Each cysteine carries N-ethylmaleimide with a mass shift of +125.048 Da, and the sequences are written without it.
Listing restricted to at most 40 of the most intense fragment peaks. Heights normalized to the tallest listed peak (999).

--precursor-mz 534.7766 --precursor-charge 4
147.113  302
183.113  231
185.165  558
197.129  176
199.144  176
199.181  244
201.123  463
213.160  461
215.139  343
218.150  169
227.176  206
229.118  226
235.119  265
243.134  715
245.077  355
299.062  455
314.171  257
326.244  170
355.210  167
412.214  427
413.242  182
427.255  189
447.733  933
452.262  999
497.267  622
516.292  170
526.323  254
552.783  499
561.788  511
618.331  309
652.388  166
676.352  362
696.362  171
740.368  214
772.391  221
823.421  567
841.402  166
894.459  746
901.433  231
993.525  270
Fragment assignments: 147.113 y1 | 185.165 a2 | 199.181 internal-LL-CO | 201.123 y2-NH3 | 213.160 b2 | 215.139 internal-LE-CO | 218.150 y2 | 227.176 internal-LL | 229.118 internal-EV | 235.119 internal-HP | 243.134 internal-LE | 245.077 internal-DE | 314.171 internal-LEA | 326.244 b3 | 355.210 y3 | 412.214 y7++ | 413.242 internal-LEVA | 427.255 internal-LLEA | 447.733 y8++ | 452.262 y4 | 497.267 y9++ | 526.323 b5 | 552.783 y10-H2O++ | 561.788 y10++ | 618.331 y11++ | 676.352 y6 | 740.368 y13++ | 772.391 b7 | 823.421 y7 | 841.402 y15++ | 894.459 y8 | 901.433 b8 | 993.525 y9
Rank 1: VLLEAMDELEVAFSHPHAK
Reliability: 99%
Modifications: none
Calculated monoisotopic mass: 2135.0721 Da
Share of listed intensity explained: 89%
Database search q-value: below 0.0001
Protein's organism: Drosophila melanogaster
Precursor neutral mass: 2135.077 Da

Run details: The sample was obtained from Drosophila melanogaster. Conditions of this sample: strain: S2R+; material: cells; genotype: control knockdown (lacZ dsRNA). Proteins were subjected to digestion with trypsin. Fragmentation: HCD; instrument: Q Exactive Plus.